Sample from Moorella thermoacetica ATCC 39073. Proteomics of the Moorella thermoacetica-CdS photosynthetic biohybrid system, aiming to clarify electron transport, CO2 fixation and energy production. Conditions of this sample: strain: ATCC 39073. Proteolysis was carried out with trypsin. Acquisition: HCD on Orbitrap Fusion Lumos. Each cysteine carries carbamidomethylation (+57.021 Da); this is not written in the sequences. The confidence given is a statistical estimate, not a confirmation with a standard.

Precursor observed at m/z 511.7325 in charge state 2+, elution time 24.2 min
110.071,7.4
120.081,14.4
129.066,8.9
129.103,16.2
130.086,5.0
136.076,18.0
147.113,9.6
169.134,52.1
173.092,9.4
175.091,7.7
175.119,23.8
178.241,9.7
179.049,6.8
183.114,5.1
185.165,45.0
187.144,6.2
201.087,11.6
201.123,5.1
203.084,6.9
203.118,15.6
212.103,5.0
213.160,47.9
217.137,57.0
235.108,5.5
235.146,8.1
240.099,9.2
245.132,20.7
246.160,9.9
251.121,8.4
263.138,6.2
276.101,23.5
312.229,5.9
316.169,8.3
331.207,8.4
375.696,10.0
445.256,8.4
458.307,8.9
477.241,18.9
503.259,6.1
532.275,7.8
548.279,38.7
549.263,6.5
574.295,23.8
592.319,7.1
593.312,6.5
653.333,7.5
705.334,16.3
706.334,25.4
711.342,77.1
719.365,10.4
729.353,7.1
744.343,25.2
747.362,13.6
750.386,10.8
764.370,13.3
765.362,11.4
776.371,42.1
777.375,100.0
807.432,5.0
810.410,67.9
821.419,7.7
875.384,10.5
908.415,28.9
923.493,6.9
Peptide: FMNRPTPC 80%
Precursor neutral mass: 1021.450 Da
Fragment annotation: 744.343 (y6+), 276.101 (y2+), 120.081 (imm(F)), 747.362 (b6+), 875.384 (y7+), 719.365 (a6+), 251.121 (a2+), 729.353 (b6-H2O+), 179.049 (y1+), 549.263 (b4+)